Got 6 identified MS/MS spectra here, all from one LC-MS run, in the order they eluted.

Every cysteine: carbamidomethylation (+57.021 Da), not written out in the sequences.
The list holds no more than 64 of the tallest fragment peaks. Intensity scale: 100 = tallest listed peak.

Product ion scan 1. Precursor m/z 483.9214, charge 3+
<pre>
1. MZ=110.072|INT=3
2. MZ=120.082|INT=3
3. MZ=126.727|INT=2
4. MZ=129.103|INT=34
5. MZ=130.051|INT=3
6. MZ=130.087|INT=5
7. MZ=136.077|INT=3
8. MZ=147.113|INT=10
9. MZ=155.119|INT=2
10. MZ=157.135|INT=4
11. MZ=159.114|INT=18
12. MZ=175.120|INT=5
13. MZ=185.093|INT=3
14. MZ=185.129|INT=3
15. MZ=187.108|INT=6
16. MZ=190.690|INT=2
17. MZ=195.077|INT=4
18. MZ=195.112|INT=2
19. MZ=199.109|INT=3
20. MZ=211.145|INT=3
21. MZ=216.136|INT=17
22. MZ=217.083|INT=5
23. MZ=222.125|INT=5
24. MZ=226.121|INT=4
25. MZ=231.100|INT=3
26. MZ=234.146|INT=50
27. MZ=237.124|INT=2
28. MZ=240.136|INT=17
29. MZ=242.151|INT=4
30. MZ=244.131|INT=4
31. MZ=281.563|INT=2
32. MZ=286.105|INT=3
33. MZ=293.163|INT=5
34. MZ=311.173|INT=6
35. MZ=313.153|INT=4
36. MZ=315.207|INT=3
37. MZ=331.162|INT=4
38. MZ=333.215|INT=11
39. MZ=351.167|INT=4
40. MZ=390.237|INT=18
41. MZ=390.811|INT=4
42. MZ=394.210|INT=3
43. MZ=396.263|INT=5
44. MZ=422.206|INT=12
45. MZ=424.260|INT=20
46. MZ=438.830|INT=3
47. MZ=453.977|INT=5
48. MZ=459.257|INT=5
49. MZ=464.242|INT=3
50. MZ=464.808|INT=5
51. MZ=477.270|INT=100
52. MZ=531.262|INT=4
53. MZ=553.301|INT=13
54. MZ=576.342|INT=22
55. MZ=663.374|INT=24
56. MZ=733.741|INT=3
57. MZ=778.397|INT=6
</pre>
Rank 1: EKALETDSVSGVSK (0.99)
Annotation:
147.113 → y1
234.146 → y2
333.215 → y3
390.237 → y4
477.270 → y5
576.342 → y6
663.374 → y7
778.397 → y8
129.103 → y1-H2O
130.087 → y1-NH3
216.136 → y2-H2O
315.207 → y3-H2O
187.108 → y4-NH3^2
459.257 → y5-H2O
240.136 → b2-H2O
311.173 → b3-H2O
424.260 → b4-H2O
553.301 → b5-H2O
157.135 → int AL-CO
185.129 → int AL
217.083 → int TD
226.121 → int VSG-H2O
231.100 → int ET
244.131 → int VSG
331.162 → int SVSG

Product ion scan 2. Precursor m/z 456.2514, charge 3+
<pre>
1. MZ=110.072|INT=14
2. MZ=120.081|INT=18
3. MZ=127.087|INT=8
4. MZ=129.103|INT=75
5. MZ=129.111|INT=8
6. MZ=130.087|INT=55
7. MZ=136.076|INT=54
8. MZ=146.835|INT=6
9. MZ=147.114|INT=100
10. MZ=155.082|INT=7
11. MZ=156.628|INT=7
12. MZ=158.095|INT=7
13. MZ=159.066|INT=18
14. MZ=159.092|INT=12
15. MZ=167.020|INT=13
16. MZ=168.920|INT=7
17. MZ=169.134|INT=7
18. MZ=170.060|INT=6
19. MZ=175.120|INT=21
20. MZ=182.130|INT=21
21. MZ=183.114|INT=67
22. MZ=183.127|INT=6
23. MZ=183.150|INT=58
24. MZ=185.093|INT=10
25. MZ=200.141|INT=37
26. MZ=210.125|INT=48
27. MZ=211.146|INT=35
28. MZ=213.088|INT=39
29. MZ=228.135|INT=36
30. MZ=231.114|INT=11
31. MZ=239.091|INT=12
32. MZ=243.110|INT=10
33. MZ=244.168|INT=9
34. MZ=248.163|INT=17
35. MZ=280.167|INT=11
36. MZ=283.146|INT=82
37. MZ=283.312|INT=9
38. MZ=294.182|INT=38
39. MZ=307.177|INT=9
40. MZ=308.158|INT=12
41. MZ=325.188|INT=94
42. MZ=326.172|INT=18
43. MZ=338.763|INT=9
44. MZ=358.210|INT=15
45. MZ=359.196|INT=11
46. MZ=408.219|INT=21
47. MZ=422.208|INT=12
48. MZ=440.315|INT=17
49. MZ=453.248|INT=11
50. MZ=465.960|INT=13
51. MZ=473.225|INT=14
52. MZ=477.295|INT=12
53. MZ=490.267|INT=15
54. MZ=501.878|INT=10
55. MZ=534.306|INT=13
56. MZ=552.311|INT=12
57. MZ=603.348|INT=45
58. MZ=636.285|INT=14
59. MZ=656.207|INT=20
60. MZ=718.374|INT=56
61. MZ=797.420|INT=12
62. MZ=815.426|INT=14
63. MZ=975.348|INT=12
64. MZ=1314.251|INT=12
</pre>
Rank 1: QVPLNPDLNQTK (0.99)
Annotation:
147.114 → y1
248.163 → y2
490.267 → y4
603.348 → y5
718.374 → y6
815.426 → y7
408.219 → y7^2
228.135 → b2
325.188 → b3
552.311 → b5
129.103 → y1-H2O
130.087 → y1-NH3
358.210 → y3-H2O
359.196 → y3-NH3
797.420 → y7-H2O
210.125 → b2-H2O
307.177 → b3-H2O
308.158 → b3-NH3
534.306 → b5-H2O
200.141 → a2
183.150 → int PL-CO
185.093 → int PD-CO
211.146 → int PL
213.088 → int PD
243.110 → int NQ
326.172 → int PDL

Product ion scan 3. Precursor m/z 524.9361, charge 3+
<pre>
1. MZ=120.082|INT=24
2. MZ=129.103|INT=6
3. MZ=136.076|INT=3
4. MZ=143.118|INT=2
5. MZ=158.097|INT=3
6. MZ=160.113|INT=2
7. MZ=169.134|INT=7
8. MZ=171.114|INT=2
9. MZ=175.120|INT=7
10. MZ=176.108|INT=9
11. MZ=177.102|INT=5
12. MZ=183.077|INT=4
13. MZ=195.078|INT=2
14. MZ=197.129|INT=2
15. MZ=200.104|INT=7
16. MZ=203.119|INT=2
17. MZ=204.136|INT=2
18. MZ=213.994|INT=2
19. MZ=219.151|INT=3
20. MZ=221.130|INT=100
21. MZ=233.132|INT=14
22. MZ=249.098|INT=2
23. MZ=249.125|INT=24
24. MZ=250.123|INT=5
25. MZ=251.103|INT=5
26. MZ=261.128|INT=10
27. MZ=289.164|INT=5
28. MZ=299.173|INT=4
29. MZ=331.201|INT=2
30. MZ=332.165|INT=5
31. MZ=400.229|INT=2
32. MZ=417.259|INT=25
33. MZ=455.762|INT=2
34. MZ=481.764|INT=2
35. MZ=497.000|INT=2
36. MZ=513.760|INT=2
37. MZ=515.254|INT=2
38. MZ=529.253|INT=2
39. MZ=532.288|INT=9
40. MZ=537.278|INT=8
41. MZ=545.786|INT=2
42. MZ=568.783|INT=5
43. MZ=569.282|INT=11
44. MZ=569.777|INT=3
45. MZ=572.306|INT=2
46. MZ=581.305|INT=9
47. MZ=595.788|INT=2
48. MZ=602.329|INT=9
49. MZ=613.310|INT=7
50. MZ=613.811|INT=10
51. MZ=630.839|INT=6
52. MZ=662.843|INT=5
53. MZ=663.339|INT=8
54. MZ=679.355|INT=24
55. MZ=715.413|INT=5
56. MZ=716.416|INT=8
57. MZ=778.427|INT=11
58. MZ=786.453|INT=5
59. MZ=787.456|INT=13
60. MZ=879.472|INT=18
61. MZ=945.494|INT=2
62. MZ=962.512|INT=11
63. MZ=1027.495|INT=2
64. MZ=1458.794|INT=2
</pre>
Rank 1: TFVAQM(+15.99)TVFDKNR (0.99)
Annotation:
175.120 → y1
289.164 → y2
417.259 → y3
532.288 → y4
679.355 → y5
778.427 → y6
879.472 → y7
513.760 → y8^2
613.310 → y10^2
662.843 → y11^2
249.125 → b2
400.229 → y3-NH3
962.512 → y8-CH4SO
568.783 → y9-H2O^2
581.305 → y10-CH4SO^2
630.839 → y11-CH4SO^2
221.130 → a2
143.118 → int VA-CO
171.114 → int VA
200.104 → int AQ
299.173 → int VAQ
120.082 → F immonium
613.811 → y10^2 isotope
663.339 → y11^2 isotope
Likely also present: M(+15.99)LALGNQVGK (2+), giving y2 204.136, b2 261.128, b3 332.165, y6 602.329, y7 715.413, y8 786.453

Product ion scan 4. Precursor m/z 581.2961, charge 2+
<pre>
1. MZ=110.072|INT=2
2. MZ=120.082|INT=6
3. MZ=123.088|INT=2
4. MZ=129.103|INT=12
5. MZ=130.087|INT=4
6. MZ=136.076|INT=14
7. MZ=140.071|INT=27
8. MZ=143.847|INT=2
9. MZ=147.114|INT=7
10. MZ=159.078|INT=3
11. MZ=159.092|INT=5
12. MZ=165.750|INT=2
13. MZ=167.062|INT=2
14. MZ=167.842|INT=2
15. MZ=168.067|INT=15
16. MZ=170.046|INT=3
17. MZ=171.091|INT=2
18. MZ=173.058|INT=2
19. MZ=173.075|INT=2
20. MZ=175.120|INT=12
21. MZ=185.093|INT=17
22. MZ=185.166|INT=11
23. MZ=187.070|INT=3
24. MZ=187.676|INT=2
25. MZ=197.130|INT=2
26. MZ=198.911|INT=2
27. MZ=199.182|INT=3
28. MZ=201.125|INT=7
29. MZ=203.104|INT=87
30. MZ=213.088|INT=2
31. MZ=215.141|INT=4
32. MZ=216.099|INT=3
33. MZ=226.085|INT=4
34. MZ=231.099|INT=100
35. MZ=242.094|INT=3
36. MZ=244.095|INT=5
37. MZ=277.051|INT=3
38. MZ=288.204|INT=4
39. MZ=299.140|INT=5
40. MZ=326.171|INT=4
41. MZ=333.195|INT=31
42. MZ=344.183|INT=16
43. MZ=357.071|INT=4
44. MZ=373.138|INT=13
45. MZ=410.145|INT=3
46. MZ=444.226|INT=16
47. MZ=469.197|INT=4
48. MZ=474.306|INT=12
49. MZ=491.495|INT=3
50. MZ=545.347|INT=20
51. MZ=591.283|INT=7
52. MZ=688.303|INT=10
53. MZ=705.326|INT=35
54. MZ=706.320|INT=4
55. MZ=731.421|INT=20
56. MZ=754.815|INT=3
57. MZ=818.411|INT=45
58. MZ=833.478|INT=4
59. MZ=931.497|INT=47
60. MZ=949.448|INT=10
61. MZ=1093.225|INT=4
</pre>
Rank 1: TQ(+0.98)ILNEEWK (0.99)
Annotation:
147.114 → y1
333.195 → y2
591.283 → y4
705.326 → y5
818.411 → y6
931.497 → y7
231.099 → b2
344.183 → b3
129.103 → y1-H2O
130.087 → y1-NH3
444.226 → y3-H2O
688.303 → y5-NH3
213.088 → b2-H2O
326.171 → b3-H2O
203.104 → a2
216.099 → int NE-CO
226.085 → int NE-H2O
244.095 → int NE
373.138 → int NEE
159.092 → W immonium

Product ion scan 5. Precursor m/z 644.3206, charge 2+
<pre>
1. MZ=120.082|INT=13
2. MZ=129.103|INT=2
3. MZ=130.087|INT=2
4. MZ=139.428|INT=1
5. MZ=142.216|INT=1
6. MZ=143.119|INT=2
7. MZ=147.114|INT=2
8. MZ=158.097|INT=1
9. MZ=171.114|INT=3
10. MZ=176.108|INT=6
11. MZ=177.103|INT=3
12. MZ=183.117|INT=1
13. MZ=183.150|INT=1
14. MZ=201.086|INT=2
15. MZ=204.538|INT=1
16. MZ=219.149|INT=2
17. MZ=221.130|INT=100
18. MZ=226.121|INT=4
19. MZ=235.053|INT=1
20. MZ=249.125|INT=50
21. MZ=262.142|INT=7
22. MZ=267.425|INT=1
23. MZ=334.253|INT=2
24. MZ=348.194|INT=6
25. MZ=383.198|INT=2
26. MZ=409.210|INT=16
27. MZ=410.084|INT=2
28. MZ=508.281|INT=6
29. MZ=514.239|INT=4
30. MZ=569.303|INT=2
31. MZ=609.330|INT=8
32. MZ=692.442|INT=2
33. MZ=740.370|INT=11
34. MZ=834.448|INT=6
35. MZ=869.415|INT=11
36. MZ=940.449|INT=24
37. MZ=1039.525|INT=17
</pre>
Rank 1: TFVAQ(+0.98)MTVFDK (0.99)
Annotation:
147.114 → y1
262.142 → y2
409.210 → y3
508.281 → y4
609.330 → y5
740.370 → y6
869.415 → y7
940.449 → y8
1039.525 → y9
249.125 → b2
348.194 → b3
129.103 → y1-H2O
130.087 → y1-NH3
221.130 → a2
143.119 → int VA-CO
171.114 → int VA
201.086 → int AQ(+0.98)
120.082 → F immonium

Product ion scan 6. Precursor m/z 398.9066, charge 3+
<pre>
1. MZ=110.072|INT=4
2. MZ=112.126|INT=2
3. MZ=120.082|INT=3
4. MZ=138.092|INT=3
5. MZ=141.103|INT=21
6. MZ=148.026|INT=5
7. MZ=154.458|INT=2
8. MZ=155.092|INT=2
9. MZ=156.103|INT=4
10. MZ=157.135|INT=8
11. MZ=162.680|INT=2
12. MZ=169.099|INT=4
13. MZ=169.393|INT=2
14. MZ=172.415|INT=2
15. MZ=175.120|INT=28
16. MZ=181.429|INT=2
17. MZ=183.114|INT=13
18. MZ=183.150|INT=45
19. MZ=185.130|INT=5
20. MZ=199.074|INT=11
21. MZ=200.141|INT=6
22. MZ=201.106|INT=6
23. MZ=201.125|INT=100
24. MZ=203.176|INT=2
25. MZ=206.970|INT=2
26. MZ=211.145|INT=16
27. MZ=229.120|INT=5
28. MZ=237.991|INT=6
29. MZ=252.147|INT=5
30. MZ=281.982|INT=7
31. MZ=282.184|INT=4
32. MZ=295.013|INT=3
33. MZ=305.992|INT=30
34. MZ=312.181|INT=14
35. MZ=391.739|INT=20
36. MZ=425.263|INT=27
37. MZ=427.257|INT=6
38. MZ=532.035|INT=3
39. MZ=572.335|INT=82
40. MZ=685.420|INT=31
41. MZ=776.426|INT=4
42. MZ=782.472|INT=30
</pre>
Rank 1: N(+0.98)LIAPIFLHR (0.99)
Annotation:
175.120 → y1
312.181 → y2
425.263 → y3
572.335 → y4
685.420 → y5
782.472 → y6
391.739 → y6^2
427.257 → y7^2
229.120 → b2
201.125 → a2
141.103 → int AP-CO
157.135 → int IA-CO
169.099 → int AP
183.150 → int PI-CO
185.130 → int IA
211.145 → int PI
282.184 → int IAP
110.072 → H immonium
120.082 → F immonium

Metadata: The origin of the sample is Homo sapiens. Digestion: trypsin. The spectra were recorded with HCD fragmentation.